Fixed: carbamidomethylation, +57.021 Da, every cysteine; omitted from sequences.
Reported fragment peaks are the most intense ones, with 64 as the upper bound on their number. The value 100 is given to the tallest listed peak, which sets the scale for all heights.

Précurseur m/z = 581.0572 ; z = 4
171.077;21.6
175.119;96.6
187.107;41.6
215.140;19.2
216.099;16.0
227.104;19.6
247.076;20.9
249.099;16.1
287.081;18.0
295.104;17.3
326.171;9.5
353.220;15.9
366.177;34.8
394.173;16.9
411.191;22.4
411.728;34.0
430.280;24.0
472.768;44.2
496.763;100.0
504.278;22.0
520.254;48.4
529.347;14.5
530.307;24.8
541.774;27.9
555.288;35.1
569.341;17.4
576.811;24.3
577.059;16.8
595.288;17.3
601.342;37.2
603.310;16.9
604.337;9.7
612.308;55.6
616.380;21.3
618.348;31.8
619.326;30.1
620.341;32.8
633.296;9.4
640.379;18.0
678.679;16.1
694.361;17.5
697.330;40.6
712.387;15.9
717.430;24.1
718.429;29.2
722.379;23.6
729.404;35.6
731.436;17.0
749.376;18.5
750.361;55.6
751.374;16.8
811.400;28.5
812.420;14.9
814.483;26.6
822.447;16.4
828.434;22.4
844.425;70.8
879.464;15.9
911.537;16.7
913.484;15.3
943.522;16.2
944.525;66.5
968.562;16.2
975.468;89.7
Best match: RPAAAASADRDDRGPPTSVAALR, probability 99%
Modified residues: none | Molecular formula: C95H161N35O33 | Precursor error: +0.0 ppm | Matched intensity: 26% | Bond coverage: 12 of 22 | From protein: Breakpoint cluster region protein (Bcr, Q6PAJ1) | Residues: 133-155 | Measured neutral mass: 2320.200 Da | Order taken from the database: P2-D9, R10-D11, D12-R13
Peaks accounted for:
171.077;21.6 = unknown
175.119;96.6 = y1+
187.107;41.6 = unknown
215.140;19.2 = unknown
216.099;16.0 = unknown
227.104;19.6 = unknown
247.076;20.9 = unknown
249.099;16.1 = unknown
287.081;18.0 = unknown
295.104;17.3 = unknown
326.171;9.5 = unknown
353.220;15.9 = unknown
366.177;34.8 = unknown
394.173;16.9 = unknown
411.191;22.4 = unknown
411.728;34.0 = unknown
430.280;24.0 = y4+
472.768;44.2 = unknown
496.763;100.0 = unknown
504.278;22.0 = y14+++
520.254;48.4 = unknown
529.347;14.5 = y5+
530.307;24.8 = unknown
541.774;27.9 = b11++
555.288;35.1 = unknown
569.341;17.4 = unknown
576.811;24.3 = unknown
577.059;16.8 = unknown
595.288;17.3 = unknown
601.342;37.2 = unknown
603.310;16.9 = unknown
604.337;9.7 = unknown
612.308;55.6 = unknown
616.380;21.3 = y6+
618.348;31.8 = unknown
619.326;30.1 = unknown
620.341;32.8 = y12++
633.296;9.4 = unknown
640.379;18.0 = unknown
678.679;16.1 = b21+++
694.361;17.5 = unknown
697.330;40.6 = b14-NH3++
712.387;15.9 = unknown
717.430;24.1 = y7+
718.429;29.2 = unknown
722.379;23.6 = y22+++
729.404;35.6 = unknown
731.436;17.0 = unknown
749.376;18.5 = unknown
750.361;55.6 = unknown
751.374;16.8 = unknown
811.400;28.5 = unknown
812.420;14.9 = unknown
814.483;26.6 = y8+
822.447;16.4 = unknown
828.434;22.4 = unknown
844.425;70.8 = b17-H2O++
879.464;15.9 = unknown
911.537;16.7 = y9+
913.484;15.3 = unknown
943.522;16.2 = unknown
944.525;66.5 = unknown
968.562;16.2 = y10+
975.468;89.7 = unknown

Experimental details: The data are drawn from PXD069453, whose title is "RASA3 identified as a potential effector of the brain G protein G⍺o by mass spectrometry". The sample analysed here came from Mus musculus. Recorded for this sample: material: whole brain lysate immunoprecipitate; treatment: anti-Gαo IP, GDP; dose: 100 µM nucleotide; extract: gel plug in-gel tryptic digest. Enzyme used for proteolysis: trypsin. The experiment used Q Exactive Plus as its mass spectrometer.